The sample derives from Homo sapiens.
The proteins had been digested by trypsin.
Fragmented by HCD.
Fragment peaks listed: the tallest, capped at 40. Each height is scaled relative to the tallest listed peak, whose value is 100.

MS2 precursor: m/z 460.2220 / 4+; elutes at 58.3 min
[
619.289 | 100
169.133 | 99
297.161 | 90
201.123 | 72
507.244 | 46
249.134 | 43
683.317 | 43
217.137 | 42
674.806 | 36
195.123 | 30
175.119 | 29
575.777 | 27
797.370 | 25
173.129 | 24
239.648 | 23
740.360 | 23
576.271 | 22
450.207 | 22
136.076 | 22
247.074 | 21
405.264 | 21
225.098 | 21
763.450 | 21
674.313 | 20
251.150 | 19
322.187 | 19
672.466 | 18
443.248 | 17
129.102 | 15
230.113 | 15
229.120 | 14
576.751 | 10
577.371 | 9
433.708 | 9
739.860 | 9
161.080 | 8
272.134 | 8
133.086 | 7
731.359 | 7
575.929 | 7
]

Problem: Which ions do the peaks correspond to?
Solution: 619.29: y_10++ | 297.16: y_4++ | 201.12: int. DL-CO | 507.24: y_8++ | 683.32: y_11++ | 217.14: a_2 | 674.81: y_11-NH3++ | 175.12: y_1 | 575.78: y_9++ | 797.37: y_13++ | 239.65: y_3++ | 247.07: int. MD | 225.10: int. SH | 674.31: y_11-H2O++ | 322.19: y_2 | 229.12: int. DL | 433.71: y_7++ | 739.86: y_12++ | 272.13: int. DR

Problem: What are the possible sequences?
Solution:
* LMDLQSHFGTDDRFR, 99%

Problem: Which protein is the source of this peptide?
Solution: Nucleolar protein 8 (NOL8, Q76FK4), residues 866 to 880.